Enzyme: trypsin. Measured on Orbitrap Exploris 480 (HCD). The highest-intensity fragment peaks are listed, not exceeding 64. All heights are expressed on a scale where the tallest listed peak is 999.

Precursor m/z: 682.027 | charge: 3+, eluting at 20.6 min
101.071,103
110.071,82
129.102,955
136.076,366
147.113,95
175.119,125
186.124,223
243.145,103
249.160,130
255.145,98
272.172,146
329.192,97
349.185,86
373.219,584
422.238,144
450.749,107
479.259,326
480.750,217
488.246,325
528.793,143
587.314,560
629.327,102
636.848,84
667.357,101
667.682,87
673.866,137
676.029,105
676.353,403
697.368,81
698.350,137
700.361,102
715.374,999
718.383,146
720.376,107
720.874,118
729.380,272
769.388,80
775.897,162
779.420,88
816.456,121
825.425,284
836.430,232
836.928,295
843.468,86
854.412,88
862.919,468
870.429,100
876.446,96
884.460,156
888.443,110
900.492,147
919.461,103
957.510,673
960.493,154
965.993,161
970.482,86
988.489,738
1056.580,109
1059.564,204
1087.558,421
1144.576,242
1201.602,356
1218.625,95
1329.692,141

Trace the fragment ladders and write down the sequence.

The precursor ion (m/z 682.027, charge 3+) has a neutral mass of 2043.059 Da.

The y series is read from the C-terminus and starts from water plus a proton (19.018):
y1 175.119: +156.101 = R
y2 272.172: +97.053 = P
y3 373.219: +101.047 = T
y4 488.246: +115.027 = D
y5 587.314: +99.068 = V
y6 715.374: +128.060 = Q
y7 843.468: +128.094 = K
y8 900.492: +57.024 = G
y9 957.510: +57.018 = G
y10 1056.580: +99.070 = V
Delta mass, final y ion to intact peptide (MH+): 987.49 = a stretch that the mass alone does not identify

b series from the N-terminal end, starting value H+ (1.007):
b(n) 825.425: +824.418 = a stretch that the mass alone does not identify
b(n) 988.489: +163.064 = Y
b(n) 1087.558: +99.069 = V
b(n) 1144.576: +57.018 = G
b(n) 1201.602: +57.026 = G
b(n) 1329.692: +128.090 = K

Combined: <gap 824.418>YVGGKQVDTPR. These steps give only the mass of each gap.

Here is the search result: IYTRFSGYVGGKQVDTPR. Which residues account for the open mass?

824.418 Da is IYTRFSG, whose residues add up to 824.418.
The peptide's calculated mass is 2043.054 Da.

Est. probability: 0.99
Identified fragments: 715.374 y6, 988.489 b8, 957.510 y9, 373.219 y3, 587.314 y5, 1087.558 b9, 676.353 precursor-NH3+++, 136.076 immonium Y, 1201.602 b11, 479.259 y9++, 488.246 y4, 836.928 b15++ isotope, 825.425 b7, 729.380 b13++, 1144.576 b10, 836.430 b15++, 186.124 GK internal, 1059.564 a9, 965.993 y17++, 884.460 y16++, 960.493 a8, 900.492 y8, 272.172 y2, 422.238 y7++, 528.793 y10++, 1329.692 b12, 698.350 y6-NH3, 249.160 a2, 175.119 y1, 720.874 b13-NH3++, 1056.580 y10, 720.376 b13-H2O++, 450.749 y8++, 243.145 GGK internal, 101.071 immonium Q, 255.145 y2-NH3, 843.468 y7, 349.185 y6-H2O++, 970.482 b8-H2O, 697.368 y6-H2O